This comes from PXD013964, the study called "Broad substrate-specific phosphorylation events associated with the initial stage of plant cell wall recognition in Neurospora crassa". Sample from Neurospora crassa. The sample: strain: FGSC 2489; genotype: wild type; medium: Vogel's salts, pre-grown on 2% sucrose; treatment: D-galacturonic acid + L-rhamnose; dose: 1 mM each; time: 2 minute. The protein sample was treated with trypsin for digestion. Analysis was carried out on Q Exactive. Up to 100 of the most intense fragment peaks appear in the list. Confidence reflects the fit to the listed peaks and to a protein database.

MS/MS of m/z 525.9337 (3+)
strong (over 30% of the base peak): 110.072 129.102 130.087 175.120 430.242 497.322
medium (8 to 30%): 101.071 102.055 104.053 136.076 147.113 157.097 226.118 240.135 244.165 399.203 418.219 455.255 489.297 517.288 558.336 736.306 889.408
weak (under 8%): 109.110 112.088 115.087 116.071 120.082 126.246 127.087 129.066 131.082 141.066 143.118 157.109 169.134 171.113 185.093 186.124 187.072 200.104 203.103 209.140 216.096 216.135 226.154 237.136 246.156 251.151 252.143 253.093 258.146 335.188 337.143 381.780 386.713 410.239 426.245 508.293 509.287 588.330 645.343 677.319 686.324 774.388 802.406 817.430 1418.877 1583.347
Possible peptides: {"RFGGVAGEDEKGPTR": 0.99}
PTMs: none; Chemical formula: C66H106N22O23; Precursor mass error: -0.5 ppm; Bonds covered: 9 of 14; Species: Neurospora crassa; Measured neutral mass: 1574.779 Da; Residues the ladder does not order: R1-G4, G12-T14
Fragment matches:
| m/z | ion |
|---|---|
| 102.055 | E immonium |
| 112.088 | R-NH3 immonium |
| 120.082 | F immonium |
| 157.109 | y1-H2O |
| 175.120 | y1 |
| 335.188 | y6-H2O++ |
| 418.219 | b4 |
| 430.242 | y4 |
| 489.297 | a5 |
| 517.288 | b5 |
| 558.336 | y5 |
| 588.330 | b6 |
| 645.343 | b7 |
| 774.388 | b8 |
| 802.406 | y7 |
| 889.408 | b9 |